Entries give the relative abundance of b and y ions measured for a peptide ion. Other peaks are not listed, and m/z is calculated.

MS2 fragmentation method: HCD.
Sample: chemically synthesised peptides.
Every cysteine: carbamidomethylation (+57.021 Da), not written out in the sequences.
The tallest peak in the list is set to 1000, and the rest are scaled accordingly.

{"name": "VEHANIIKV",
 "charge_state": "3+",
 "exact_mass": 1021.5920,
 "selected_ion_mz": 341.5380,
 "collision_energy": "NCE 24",
 "ions": [[118.086, 260, "y1"], [183.592, 30, "b3²⁺"], [219.111, 20, "b4²⁺"], [229.118, 60, "b2"], [236.678, 50, "y4²⁺"], [246.181, 560, "y2"], [276.132, 130, "b5²⁺"], [359.265, 380, "y3"], [366.177, 200, "b3"], [397.748, 180, "y7²⁺"], [437.214, 120, "b4"], [453.264, 640, "b8²⁺"], [462.269, 1000, "y8²⁺"], [472.349, 100, "y4"], [551.257, 380, "b5"], [586.392, 70, "y5"], [657.429, 210, "y6"], [664.341, 150, "b6"], [777.425, 40, "b7"]]}

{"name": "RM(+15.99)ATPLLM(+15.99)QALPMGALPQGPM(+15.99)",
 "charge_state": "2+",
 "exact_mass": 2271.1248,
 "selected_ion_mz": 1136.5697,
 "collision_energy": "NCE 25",
 "ions": [[263.106, 130, "y2"], [320.127, 170, "y3"], [448.186, 20, "y4"], [476.229, 70, "b4"], [545.239, 1000, "y5"], [658.323, 80, "y6"], [686.365, 20, "b6"], [786.381, 30, "y8"], [799.449, 30, "b7"], [807.912, 40, "b15²⁺"], [864.454, 40, "b16²⁺"], [912.980, 10, "b17²⁺"], [946.485, 20, "b8"], [977.010, 20, "b18²⁺"], [1005.520, 40, "b19²⁺"], [1014.475, 330, "y10"], [1074.543, 20, "b9"], [1127.559, 70, "y11"], [1145.581, 50, "b10"], [1258.665, 290, "b11"], [1486.758, 20, "b13"], [1614.816, 30, "b15"], [1727.901, 280, "b16"], [1796.911, 10, "y17"], [1953.012, 10, "b18"]]}

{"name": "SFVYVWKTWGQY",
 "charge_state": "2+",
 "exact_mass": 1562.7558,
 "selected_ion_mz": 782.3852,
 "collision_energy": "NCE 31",
 "ions": [[182.081, 170, "y1"], [235.108, 1000, "b2"], [310.140, 50, "y2"], [334.176, 640, "b3"], [367.161, 50, "y3"], [497.239, 170, "b4"], [553.241, 40, "y4"], [596.308, 70, "b5"], [654.288, 60, "y5"], [782.383, 290, "y6"], [968.462, 310, "y7"], [1011.530, 20, "b8"], [1067.531, 140, "y8"], [1230.594, 120, "y9"], [1329.663, 20, "y10"]]}

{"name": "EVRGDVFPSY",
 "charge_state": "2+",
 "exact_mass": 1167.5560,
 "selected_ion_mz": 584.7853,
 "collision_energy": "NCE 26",
 "ions": [[182.081, 90, "y1"], [269.113, 50, "y2"], [366.166, 570, "y3"], [402.206, 20, "b7²⁺"], [450.732, 40, "b8²⁺"], [494.248, 30, "b9²⁺"], [513.234, 40, "y4"], [557.268, 30, "b5"], [656.336, 130, "b6"], [803.405, 1000, "b7"], [987.489, 100, "b9"]]}